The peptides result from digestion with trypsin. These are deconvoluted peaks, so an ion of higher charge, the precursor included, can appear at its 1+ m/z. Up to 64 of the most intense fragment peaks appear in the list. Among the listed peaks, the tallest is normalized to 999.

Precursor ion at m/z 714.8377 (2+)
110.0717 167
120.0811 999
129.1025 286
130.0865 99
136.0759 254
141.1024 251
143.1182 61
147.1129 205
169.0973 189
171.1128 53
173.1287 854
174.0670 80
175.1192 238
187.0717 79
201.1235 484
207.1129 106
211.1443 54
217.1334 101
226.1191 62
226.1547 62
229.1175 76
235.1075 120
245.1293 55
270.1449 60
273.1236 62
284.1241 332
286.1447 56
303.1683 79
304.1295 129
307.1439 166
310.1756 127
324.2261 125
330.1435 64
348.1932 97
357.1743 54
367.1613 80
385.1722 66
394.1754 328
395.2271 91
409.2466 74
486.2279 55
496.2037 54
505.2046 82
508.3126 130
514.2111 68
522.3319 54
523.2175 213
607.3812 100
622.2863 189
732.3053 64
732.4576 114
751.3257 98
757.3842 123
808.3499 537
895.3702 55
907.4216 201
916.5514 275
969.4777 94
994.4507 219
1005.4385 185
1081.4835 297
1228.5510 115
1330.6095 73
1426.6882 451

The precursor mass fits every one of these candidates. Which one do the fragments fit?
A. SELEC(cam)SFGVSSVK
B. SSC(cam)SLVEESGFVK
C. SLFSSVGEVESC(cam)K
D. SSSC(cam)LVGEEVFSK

(C)

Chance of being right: 99%
Interpreted peaks:
mz,ion
147.11,y1
307.14,y2
394.18,y3
523.22,y4
622.29,y5
751.33,y6
808.35,y7
907.42,y8
994.45,y9
1081.48,y10
1228.55,y11
201.12,b2
348.19,b3
129.10,y1-H2O
130.09,y1-NH3
505.20,y4-H2O
367.16,y6-H2O^2
173.13,a2
187.07,internal-GE
207.11,internal-FS-CO
229.12,internal-EV
235.11,internal-FS
120.08,immonium F